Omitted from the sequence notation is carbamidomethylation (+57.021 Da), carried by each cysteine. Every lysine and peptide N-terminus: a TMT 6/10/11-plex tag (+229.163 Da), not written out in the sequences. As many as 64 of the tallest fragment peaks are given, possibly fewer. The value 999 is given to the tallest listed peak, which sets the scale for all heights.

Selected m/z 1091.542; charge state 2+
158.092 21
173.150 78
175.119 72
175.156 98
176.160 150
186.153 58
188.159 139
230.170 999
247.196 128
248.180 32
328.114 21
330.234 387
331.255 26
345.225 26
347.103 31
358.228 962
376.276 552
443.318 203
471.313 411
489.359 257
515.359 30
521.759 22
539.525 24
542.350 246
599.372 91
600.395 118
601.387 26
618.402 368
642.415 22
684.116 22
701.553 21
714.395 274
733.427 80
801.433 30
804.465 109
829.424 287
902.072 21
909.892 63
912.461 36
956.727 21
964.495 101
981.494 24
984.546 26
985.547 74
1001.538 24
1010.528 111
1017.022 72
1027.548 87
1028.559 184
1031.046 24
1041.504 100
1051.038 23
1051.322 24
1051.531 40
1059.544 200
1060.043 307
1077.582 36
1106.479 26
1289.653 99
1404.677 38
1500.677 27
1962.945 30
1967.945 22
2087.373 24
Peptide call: QIAGDDM(ox)EICADELK
Confidence: secure
Lower-ranked matches: none
Elemental formula: C85[13C]8H154N20[15N]2O33S2
Monoisotopic mass: 2181.0699 Da
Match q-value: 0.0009
Source protein: Calpain-3 (Capn3, Q64691)
Residues: 660-674
Organism: Mus musculus
Neutral mass: 2181.069 Da
Stretches of unproven order: M7-E8
Marked peaks: 230.170 (whole tag) | 358.228 (b1+) | 376.276 (y1+) | 471.313 (b2+) | 330.234 (a1+) | 618.402 (y3+) | 1060.043 (p-CH4SO++ 13C) | 829.424 (b6+) | 714.395 (b5+) | 489.359 (y2+) | 542.350 (b3+) | 443.318 (a2+) | 1059.544 (p-CH4SO++) | 600.395 (y3-H2O+) | 804.465 (y5+) | 964.495 (y6+) | 1041.504 (b8-CH4SO+) | 1289.653 (y9-CH4SO+) | 599.372 (b4+) | 733.427 (y4+) | 1404.677 (y10-CH4SO+) | 912.461 (b7-CH4SO+) | 1077.582 (y7+) | 347.103 (int. CAD) | 801.433 (a6+) | 1500.677 (b12-CH4SO+)

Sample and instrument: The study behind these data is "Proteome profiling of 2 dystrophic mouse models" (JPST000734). Sample organism: Mus musculus. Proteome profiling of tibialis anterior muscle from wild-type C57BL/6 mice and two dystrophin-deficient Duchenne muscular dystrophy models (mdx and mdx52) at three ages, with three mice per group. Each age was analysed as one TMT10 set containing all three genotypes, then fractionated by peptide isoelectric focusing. Experimental condition: strain: C57BL/6 background; material: tibialis anterior muscle; health: mixed: healthy and Duchenne muscular dystrophy models; time: 16 weeks of age; multiplexed genotypes: wild type, mdx, mdx52 (3 mice each); fraction: IEF fraction 07. Peptides were produced with trypsin as the protease. Recorded with HCD fragmentation (instrument: Q Exactive).